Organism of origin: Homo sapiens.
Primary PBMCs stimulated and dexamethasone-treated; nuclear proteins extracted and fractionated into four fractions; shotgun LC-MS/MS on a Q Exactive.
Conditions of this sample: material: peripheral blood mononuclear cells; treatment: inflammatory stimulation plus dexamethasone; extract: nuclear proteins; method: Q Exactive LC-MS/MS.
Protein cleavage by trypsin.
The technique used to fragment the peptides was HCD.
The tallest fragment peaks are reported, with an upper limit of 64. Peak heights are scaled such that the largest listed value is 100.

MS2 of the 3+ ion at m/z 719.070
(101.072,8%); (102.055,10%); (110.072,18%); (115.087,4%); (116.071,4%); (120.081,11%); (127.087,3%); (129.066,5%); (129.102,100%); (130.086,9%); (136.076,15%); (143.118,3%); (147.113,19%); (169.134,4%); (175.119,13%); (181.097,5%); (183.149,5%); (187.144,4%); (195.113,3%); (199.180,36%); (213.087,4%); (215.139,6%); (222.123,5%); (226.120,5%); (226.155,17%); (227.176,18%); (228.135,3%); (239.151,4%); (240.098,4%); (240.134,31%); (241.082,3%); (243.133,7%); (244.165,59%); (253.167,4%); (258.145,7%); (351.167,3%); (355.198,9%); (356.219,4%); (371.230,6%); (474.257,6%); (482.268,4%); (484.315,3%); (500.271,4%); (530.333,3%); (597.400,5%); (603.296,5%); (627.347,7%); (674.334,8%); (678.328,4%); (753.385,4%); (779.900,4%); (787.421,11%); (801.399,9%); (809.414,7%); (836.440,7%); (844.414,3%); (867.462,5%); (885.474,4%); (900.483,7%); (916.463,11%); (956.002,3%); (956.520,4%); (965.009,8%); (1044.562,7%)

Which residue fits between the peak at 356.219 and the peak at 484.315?
Subtraction gives 128.096, which matches the residue mass of lysine (K) (128.095).

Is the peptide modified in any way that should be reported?
Negative.

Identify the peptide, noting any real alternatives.
LLEKIEEKQKELAETEPK
Certainty: 0.99

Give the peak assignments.
| m/z | ion |
|---|---|
| 147.113 | y1 |
| 244.165 | y2 |
| 474.257 | y4 |
| 603.296 | y5 |
| 674.334 | y6 |
| 787.421 | y7 |
| 916.463 | y8 |
| 1044.562 | y9 |
| 779.900 | y13^2 |
| 836.440 | y14^2 |
| 900.483 | y15^2 |
| 965.009 | y16^2 |
| 227.176 | b2 |
| 356.219 | b3 |
| 484.315 | b4 |
| 597.400 | b5 |
| 956.520 | b16^2 |
| 129.102 | y1-H2O |
| 130.086 | y1-NH3 |
| 226.155 | y2-H2O |
| 355.198 | y3-H2O |
| 956.002 | y16-H2O^2 |
| 199.180 | a2 |
| 371.230 | internal LEK |
| 500.271 | internal EKIE |
| 101.072 | Imm-Q |
| 102.055 | Imm-E |

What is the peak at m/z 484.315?
At m/z 484.315 the ion is b4, which denotes the first 4 residues (LLEK), charge 1+.

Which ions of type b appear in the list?
b2, b3, b4, b5 and b16.

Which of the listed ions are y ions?
y1, y2, y4, y5, y6, y7, y8, y9, y13, y14, y15 and y16.

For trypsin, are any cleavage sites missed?
After K4, K8 and K10; 3 in total.